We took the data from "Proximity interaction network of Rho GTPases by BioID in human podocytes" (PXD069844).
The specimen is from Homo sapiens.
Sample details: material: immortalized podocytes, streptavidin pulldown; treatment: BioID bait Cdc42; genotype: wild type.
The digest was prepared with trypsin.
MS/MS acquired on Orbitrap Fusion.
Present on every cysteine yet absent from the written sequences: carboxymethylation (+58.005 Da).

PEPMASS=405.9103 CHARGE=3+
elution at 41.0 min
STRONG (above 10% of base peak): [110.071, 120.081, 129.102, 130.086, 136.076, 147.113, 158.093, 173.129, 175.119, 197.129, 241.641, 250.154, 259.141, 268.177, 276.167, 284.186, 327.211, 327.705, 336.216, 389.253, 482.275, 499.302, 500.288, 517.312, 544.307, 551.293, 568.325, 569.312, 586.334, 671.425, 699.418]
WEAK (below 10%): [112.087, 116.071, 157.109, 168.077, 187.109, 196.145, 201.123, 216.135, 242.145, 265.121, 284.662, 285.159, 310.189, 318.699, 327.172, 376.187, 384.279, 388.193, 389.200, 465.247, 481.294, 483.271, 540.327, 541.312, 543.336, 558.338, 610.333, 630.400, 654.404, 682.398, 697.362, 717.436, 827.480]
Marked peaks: 175.12 = y1, 389.25 = y3, 517.31 = y4, 630.40 = y5, 717.44 = y6, 499.30 = b4, 250.15 = b4++, 586.33 = b5, 699.42 = b6, 827.48 = b7, 157.11 = y1-H2O, 158.09 = y1-NH3, 500.29 = y4-NH3, 481.29 = b4-H2O, 482.28 = b4-NH3, 241.64 = b4-NH3++, 568.33 = b5-H2O, 569.31 = b5-NH3, 284.66 = b5-H2O++, 285.16 = b5-NH3++, 682.40 = b6-NH3, 384.28 = a3, 558.34 = a5, 671.43 = a6, 173.13 = internal SI-CO, 187.11 = internal VS, 201.12 = internal SI, 112.09 = imm R-NH3
Proposed sequence: [+43.0058]-RIVSSIQTLR, medium, 75%; something else, very low, 25%
Observed mass: 1214.709 Da